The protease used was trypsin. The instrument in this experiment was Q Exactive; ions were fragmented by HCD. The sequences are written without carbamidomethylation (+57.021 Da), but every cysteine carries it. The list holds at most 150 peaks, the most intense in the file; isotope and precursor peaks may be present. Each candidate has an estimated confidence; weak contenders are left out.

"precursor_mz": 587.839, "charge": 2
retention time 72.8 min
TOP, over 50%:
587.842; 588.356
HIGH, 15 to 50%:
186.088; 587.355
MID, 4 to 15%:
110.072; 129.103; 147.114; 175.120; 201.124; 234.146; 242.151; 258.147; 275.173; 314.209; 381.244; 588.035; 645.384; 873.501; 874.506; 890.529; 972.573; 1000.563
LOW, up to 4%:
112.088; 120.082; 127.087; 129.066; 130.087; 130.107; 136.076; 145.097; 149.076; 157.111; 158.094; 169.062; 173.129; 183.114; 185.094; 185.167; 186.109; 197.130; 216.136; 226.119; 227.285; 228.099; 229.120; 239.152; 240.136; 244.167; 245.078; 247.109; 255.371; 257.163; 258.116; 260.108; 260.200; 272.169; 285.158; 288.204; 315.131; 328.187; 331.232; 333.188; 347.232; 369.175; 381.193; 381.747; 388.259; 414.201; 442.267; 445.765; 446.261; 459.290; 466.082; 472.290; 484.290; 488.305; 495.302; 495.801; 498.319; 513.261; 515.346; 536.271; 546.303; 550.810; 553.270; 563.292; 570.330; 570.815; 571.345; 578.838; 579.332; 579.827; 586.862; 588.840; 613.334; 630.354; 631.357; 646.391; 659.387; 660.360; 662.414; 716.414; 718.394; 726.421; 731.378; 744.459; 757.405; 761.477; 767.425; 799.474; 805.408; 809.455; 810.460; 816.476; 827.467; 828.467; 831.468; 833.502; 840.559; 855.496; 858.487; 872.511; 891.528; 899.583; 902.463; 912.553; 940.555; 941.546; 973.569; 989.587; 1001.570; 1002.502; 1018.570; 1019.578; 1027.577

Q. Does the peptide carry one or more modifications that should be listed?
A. None.

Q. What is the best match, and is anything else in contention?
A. GQVEVFALRR (almost certain)

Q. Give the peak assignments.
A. 112.09 = immonium R-NH3, 120.08 = immonium F, 157.11 = y1-H2O, 158.09 = a2, 169.06 = b2-NH3, 175.12 = y1, 186.09 = b2, 257.16 = a3, 285.16 = b3, 328.19 = int. VEV, 381.24 = y6++, 381.75 = y6++ isotope, 414.20 = b4, 445.77 = y7++, 495.30 = y8++, 495.80 = y8++ isotope, 498.32 = y4-NH3, 515.35 = y4, 550.81 = y9-NH3++, 578.84 = precursor-H2O++, 579.33 = precursor-NH3++, 587.84 = precursor++, 645.38 = y5-NH3, 646.39 = y5-NH3 isotope, 662.41 = y5, 731.38 = b7, 744.46 = y6-NH3, 761.48 = y6, 872.51 = y7-H2O, 873.50 = y7-NH3, 874.51 = y7-NH3 isotope, 890.53 = y7, 891.53 = y7 isotope, 972.57 = y8-NH3, 973.57 = y8-NH3 isotope, 989.59 = y8, 1000.56 = b9, 1001.57 = b9 isotope

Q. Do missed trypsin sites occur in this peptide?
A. Yes; the enzyme missed 1, after R9.